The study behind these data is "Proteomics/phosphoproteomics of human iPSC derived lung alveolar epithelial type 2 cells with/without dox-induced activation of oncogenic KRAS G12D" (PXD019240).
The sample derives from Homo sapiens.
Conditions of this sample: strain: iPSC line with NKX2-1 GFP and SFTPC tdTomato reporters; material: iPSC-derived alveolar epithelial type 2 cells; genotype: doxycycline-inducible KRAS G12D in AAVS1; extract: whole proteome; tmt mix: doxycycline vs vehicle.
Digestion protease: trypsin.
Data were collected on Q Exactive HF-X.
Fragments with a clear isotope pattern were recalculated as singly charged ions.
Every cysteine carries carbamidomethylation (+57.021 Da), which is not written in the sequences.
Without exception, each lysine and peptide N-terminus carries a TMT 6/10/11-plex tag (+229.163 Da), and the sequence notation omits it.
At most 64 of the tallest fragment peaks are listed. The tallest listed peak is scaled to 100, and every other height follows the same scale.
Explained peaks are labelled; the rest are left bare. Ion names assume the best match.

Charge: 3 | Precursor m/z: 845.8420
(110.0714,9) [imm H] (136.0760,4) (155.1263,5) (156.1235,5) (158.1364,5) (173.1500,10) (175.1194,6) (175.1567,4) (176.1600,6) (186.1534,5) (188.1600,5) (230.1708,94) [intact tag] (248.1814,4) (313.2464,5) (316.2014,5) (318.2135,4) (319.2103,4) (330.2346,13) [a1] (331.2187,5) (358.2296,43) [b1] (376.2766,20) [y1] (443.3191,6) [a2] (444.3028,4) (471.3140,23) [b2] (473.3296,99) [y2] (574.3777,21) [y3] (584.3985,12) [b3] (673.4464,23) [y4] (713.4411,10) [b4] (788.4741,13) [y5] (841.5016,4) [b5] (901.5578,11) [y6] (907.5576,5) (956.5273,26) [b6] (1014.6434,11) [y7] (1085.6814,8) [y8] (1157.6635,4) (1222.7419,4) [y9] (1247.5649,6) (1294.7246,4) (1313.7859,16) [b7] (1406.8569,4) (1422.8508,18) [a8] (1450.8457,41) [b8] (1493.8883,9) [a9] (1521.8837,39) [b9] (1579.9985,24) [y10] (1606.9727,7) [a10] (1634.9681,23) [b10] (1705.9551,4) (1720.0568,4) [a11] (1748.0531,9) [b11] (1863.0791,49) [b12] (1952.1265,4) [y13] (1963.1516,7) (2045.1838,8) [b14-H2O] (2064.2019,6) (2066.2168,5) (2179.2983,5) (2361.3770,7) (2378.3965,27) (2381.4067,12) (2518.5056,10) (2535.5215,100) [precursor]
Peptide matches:
1. QIIEQDKHALLDVTPK, 99%
Modified residues: only the fixed ones | Elemental formula: C106[13C]12H198N25[15N]3O32 | Monoisotopic mass: 2534.5041 Da | Precursor mass error: +0.0 ppm | Cleavages seen: 15 of 15 | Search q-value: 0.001 | Protein's organism: Homo sapiens | Stretches of unproven order: none